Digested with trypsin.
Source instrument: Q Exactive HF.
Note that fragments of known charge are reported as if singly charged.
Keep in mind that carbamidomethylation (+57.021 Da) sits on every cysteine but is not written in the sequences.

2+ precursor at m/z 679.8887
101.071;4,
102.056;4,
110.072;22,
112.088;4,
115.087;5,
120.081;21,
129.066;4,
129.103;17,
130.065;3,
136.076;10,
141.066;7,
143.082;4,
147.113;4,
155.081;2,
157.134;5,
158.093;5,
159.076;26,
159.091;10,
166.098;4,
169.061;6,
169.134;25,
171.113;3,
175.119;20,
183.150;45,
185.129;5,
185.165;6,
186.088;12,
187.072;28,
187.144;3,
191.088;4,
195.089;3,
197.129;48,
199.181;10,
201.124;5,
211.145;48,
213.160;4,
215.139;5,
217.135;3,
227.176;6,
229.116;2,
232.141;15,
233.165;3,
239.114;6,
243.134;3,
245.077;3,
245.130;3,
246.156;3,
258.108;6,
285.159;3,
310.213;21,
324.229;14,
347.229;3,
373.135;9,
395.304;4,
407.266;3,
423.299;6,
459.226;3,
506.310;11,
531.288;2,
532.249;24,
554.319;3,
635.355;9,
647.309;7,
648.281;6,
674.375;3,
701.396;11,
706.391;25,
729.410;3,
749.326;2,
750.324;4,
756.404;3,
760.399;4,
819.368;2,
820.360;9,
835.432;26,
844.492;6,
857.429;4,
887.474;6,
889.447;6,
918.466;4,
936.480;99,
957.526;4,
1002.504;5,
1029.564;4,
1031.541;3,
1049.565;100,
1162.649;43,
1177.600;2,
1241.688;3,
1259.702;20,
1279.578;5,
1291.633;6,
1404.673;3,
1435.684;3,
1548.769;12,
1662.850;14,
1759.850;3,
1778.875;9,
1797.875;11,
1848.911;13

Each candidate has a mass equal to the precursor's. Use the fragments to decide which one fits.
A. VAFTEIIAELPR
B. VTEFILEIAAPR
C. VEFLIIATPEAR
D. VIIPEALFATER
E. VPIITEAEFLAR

E, that is, VPIITEAEFLAR. Number of matched b and y ions: 3 for A, 3 for B, 4 for C, 5 for D and 13 for E.

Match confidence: very strong
Fragment matches:
y1 175.12
y2 246.16
y4 506.31
y5 635.36
y6 706.39
y7 835.43
y8 936.48
y9 1049.57
y10 1162.65
y11 1259.70
b2 197.13
b3 310.21
b4 423.30
y1-NH3 158.09
y8-H2O 918.47
y11-H2O 1241.69
a2 169.13
a4 395.30
internal-LA-CO 157.13
internal-PI-CO 183.15
internal-LA 185.13
internal-IT-CO 187.14
internal-II-CO 199.18
internal-PI 211.15
internal-IT 215.14
internal-II 227.18
internal-PII 324.23
internal-PIITE 554.32
Imm-E 102.06
Imm-R-NH3 112.09
Imm-F 120.08